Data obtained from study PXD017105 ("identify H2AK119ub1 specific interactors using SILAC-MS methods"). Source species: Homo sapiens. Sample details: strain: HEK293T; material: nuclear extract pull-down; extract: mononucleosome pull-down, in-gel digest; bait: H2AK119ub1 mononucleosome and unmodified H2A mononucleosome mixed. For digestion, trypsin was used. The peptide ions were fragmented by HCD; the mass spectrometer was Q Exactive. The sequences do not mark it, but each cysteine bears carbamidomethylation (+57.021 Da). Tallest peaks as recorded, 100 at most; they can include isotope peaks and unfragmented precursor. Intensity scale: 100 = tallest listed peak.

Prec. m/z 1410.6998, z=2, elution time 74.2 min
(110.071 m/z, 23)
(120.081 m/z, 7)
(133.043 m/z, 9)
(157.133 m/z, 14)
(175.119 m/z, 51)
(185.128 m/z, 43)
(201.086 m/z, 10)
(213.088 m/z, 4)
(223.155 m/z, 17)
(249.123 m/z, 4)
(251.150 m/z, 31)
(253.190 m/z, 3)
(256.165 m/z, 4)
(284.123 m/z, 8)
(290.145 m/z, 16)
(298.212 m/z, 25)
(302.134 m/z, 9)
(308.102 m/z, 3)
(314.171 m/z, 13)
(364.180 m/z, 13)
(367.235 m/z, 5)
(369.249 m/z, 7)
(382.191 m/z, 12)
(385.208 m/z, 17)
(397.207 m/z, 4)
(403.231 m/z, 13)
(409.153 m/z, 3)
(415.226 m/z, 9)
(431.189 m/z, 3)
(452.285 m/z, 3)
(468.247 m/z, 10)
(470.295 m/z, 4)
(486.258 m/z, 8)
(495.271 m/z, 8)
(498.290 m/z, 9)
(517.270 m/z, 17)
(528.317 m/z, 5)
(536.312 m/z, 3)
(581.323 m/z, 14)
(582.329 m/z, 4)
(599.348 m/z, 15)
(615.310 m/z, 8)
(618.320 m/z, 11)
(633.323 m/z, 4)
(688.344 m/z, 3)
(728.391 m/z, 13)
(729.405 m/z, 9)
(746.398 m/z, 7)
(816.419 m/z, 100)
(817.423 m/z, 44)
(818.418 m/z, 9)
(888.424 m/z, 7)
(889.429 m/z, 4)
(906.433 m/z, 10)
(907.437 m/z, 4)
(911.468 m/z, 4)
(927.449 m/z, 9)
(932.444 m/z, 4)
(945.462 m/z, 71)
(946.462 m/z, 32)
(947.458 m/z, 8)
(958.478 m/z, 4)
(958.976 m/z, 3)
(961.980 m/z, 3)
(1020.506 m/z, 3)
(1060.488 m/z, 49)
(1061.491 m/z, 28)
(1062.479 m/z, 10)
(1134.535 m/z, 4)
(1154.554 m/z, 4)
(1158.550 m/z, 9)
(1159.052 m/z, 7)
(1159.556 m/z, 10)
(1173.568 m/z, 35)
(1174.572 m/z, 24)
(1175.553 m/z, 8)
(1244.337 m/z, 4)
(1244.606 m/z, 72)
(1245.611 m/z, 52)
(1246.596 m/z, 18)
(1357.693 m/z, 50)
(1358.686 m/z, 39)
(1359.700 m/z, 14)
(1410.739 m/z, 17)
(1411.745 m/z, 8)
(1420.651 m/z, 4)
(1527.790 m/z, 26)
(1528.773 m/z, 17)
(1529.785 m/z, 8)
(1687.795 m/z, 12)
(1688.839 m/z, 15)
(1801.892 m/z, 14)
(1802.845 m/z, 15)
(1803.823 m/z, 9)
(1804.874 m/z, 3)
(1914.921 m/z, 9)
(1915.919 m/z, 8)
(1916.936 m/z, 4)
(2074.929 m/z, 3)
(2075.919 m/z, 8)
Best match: LALAETFCLNCGIIALDEPTTNLDR
P(correct): 0.99
Not ruled out: none
Modified residues: only the fixed ones; Precursor mass error: +0.6 ppm; Explained intensity: 68%; Bonds covered: 18 of 24; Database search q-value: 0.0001; Order not fixed by the main ion series: L1-A2, T6-F7, L9-C11, G12-I13, P19-T20
What each peak is: y1 (175.119) | y2 (290.145) | y3 (403.231) | y4 (517.270) | y5 (618.320) | y7 (816.419) | y8 (945.462) | y9 (1060.488) | y10 (1173.568) | y11 (1244.606) | y12 (1357.693) | y14 (1527.790) | b2 (185.128) | b3 (298.212) | b4 (369.249) | b5 (498.290) | b7 (746.398) | b8 (906.433) | y8-H2O (927.449) | b6-H2O (581.323) | b7-H2O (728.391) | b8-H2O (888.424) | a2 (157.133) | a5 (470.295) | internal AE (201.086) | internal TF (249.123) | internal ALA (256.165) | internal AET-H2O (284.123) | internal AET (302.134) | internal LAE (314.171) | internal ALAE (385.208) | internal TFC (409.153) | immonium F (120.081) | immonium C(cam) (133.043) | b6-H2O 13C (582.329) | y7 13C (817.423) | b8-H2O 13C (889.429) | b8 13C (907.437) | y8 13C (946.462) | y8 13C2 (947.458) | y9 13C (1061.491) | y10 13C (1174.572) | y11 13C (1245.611) | y12 13C (1358.686) | y12 13C2 (1359.700)